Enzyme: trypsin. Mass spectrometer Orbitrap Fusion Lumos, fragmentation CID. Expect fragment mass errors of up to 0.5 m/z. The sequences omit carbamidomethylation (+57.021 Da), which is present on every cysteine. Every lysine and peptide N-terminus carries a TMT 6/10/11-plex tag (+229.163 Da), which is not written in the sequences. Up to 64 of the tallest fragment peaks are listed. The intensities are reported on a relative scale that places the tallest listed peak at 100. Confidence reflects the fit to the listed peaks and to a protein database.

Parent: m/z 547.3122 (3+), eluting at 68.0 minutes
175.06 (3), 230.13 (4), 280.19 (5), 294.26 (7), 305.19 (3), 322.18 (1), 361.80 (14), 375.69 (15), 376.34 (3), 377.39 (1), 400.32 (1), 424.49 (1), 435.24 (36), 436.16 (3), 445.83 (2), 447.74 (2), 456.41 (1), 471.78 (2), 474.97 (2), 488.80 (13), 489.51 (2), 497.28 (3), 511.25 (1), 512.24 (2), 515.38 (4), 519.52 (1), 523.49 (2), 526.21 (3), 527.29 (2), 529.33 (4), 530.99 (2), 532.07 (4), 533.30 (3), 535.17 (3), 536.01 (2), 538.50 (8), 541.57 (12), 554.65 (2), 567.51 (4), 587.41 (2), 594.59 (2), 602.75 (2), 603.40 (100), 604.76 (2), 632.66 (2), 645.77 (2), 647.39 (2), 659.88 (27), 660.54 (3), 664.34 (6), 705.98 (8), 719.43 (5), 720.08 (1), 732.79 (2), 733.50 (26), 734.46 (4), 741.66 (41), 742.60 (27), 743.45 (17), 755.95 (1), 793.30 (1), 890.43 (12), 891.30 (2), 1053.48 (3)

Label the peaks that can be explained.
175.06 y1; 435.24 y3; 664.34 y5; 890.43 y7; 445.83 y7(2+); 1053.48 y8; 294.26 b1(2+); 375.69 b2(2+); 488.80 b4(2+); 603.40 b6(2+); 659.88 b7(2+); 305.19 y2-NH3; 733.50 b8(2+) or b2-NH3; 541.57 precursor-H2O(3+); 436.16 y3+i; 891.30 y7+i

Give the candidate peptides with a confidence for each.
KYPENDLFR
P(correct): 99%
Other contenders: none close

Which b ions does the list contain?
b1, b2, b4, b6 and b7.

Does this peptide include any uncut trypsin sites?
missed=1; after K1.

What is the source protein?
Lysine-specific demethylase 5A (KDM5A, P29375), residues 774 to 782.